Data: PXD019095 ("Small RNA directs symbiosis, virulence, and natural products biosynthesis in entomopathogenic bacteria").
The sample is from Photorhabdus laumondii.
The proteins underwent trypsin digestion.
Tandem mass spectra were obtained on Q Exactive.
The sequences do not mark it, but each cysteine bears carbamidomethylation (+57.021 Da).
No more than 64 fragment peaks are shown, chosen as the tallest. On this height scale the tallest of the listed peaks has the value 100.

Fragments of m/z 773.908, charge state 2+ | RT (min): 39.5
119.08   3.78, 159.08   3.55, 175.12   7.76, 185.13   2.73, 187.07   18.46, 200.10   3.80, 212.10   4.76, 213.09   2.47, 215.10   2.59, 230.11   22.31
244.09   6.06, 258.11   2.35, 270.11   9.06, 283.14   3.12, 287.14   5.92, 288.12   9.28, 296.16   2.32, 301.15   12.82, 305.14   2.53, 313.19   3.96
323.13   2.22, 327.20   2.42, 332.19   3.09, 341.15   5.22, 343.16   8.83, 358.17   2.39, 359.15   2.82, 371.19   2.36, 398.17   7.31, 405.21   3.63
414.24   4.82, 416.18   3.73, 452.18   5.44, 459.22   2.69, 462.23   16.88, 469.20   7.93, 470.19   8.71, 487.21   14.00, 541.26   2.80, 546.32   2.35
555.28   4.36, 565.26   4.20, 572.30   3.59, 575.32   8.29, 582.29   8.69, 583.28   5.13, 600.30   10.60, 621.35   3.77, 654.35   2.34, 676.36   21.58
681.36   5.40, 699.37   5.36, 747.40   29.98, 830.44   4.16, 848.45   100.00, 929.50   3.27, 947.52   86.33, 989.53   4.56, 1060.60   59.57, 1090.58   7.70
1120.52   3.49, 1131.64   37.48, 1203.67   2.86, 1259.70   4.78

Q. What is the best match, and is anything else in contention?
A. GETQALVTATLGTER
Probability correct: 99%

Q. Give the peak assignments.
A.
| m/z | ion |
|---|---|
| 159.08 | a2 |
| 175.12 | y1 |
| 185.13 | AL internal |
| 187.07 | b2 |
| 200.10 | QA internal |
| 212.10 | TQ-H2O internal |
| 230.11 | TQ internal |
| 270.11 | b3-H2O |
| 283.14 | TQA-H2O internal |
| 287.14 | y2-NH3 |
| 288.12 | b3 |
| 301.15 | TQA internal |
| 313.19 | QAL internal |
| 341.15 | ETQ-H2O internal |
| 359.15 | ETQ internal |
| 398.17 | b4-H2O |
| 405.21 | y3 |
| 414.24 | TQAL internal |
| 416.18 | b4 |
| 459.22 | a5 |
| 462.23 | y4 |
| 469.20 | b5-H2O |
| 470.19 | b5-NH3 |
| 487.21 | b5 |
| 572.30 | a6 |
| 575.32 | y5 |
| 582.29 | b6-H2O |
| 583.28 | b6-NH3 |
| 600.30 | b6 |
| 621.35 | y12-H2O²⁺ |
| 676.36 | y6 |
| 681.36 | b7-H2O |
| 699.37 | b7 |
| 747.40 | y7 |
| 830.44 | y8-H2O |
| 848.45 | y8 |
| 929.50 | y9-H2O |
| 947.52 | y9 |
| 1060.60 | y10 |
| 1131.64 | y11 |
| 1259.70 | y12 |
Probable co-eluting peptide: VDQLTSDIQTLNAK, 2+, precursor 773.41. Ions: b2 215.10, y3 332.19, b3 343.16, y5 546.32, y9 989.53, y10 1090.58, y11 1203.67